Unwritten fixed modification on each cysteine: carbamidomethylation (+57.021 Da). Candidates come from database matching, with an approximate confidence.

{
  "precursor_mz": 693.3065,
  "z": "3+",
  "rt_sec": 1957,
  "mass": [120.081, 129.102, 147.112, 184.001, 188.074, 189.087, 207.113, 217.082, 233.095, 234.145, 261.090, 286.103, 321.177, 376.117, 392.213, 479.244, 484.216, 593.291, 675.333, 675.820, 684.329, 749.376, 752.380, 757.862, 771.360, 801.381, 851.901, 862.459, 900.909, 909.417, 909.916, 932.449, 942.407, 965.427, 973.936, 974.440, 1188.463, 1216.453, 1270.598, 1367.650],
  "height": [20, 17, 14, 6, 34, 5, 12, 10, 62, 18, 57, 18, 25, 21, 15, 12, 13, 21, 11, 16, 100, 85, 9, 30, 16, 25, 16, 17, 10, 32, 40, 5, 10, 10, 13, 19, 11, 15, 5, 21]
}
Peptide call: none found
Measured neutral mass: 2076.898 Da

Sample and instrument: Sampled organism(s): Homo sapiens. The digestion used trypsin. The mass spectrometer used was Q Exactive, with HCD as the fragmentation method.